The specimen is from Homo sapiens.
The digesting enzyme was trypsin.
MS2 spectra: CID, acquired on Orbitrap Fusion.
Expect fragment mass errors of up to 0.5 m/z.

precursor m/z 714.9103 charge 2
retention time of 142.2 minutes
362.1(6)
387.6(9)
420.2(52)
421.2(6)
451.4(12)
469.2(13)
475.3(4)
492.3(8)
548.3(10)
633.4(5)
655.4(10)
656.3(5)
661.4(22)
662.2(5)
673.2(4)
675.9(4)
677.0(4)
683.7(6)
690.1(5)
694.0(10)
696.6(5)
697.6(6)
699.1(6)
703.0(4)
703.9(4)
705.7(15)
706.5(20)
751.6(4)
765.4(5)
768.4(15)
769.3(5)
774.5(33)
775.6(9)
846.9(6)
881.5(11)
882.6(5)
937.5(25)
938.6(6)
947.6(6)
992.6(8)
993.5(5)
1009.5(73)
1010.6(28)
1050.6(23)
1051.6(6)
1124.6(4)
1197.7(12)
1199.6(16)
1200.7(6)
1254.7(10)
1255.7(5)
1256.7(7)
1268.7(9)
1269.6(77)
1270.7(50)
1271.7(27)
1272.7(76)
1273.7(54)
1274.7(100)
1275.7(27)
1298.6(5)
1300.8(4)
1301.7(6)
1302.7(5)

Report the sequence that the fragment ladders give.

The precursor ion at m/z 714.9103 carries charge 2+, so its neutral mass is 1427.806 Da.

Stepping through the y ions from the C-terminus, beginning from water plus a proton (19.018):
y(n) 492.3: +473.3 = unidentified residues
y(n) 655.4: +163.1 = Y
y(n) 768.4: +113.0 = L/I
y(n) 881.5: +113.1 = L/I
y(n) 1009.5: +128.0 = Q
Subtract the last y ion from the whole peptide (MH+): 419.3 = D with the terminal +304.21

The b series goes from the N-terminus, and its starting value is a proton (1.007):
b1 420.2: +419.2 = D with the terminal +304.21
b2 548.3: +128.1 = Q
b3 661.4: +113.1 = L/I
b4 774.5: +113.1 = L/I
b5 937.5: +163.0 = Y
b6 1050.6: +113.1 = L/I
b7 1197.7: +147.1 = F
b8 1254.7: +57.0 = G
Between the last b ion and the whole peptide (MH+ - H2O): 156.1 = R

The matched sequence, (+304.21)-DQILYLFGR, has a theoretical mass of 1427.810 Da. The mass differences alone cannot distinguish L from I.

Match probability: 99%
Peaks accounted for: 362.1: y3-17, 420.2: b1, 421.2: b1 M+1, 475.3: y4-17, 492.3: y4, 548.3: b2, 633.4: a3, 655.4: y5, 656.3: y5 M+1, 661.4: b3, 662.2: b3 M+1, 705.7: prec-18^2+, 768.4: y6, 769.3: y6 M+1, 774.5: b4, 775.6: b4 M+1, 881.5: y7, 882.6: y7 M+1, 937.5: b5, 938.6: b5 M+1, 992.6: y8-17, 993.5: y8-17 M+1, 1009.5: y8, 1010.6: y8 M+1, 1050.6: b6, 1051.6: b6 M+1, 1197.7: b7, 1254.7: b8, 1255.7: b8 M+1